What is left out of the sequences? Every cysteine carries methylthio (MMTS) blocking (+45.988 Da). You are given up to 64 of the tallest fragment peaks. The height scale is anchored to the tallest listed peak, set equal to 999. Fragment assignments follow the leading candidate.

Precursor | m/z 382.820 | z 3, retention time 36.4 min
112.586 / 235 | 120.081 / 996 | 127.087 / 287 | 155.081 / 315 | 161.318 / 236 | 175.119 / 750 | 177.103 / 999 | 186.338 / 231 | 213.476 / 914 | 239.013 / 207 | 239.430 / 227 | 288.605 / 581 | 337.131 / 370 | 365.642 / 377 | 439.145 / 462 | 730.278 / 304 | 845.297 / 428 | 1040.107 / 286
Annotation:
120.08 immonium F
127.09 a2
155.08 b2
175.12 y1
288.61 y4^2
337.13 y5^2
365.64 y6^2
439.15 y3
730.28 y6
845.30 y7
Assignment: PGFDGPHCDR
Estimated probability: 99%
Next best: none found
PTMs: only the fixed ones | Monoisotopic mass: 1145.4382 Da | Intensity explained: 59% | Bonds covered: 7 of 9 | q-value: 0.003 | Protein's organism: Mus musculus | Order taken from the database: P1-G2, C8-D9

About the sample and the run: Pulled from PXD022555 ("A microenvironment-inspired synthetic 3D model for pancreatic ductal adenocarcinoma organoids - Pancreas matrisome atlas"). The sample comes from Mus musculus. Experimental condition: strain: C57BL/6; material: pancreas; health: normal; extract: extracellular matrix proteins. Proteins were digested with trypsin. Instrument for these spectra: Q Exactive HF-X.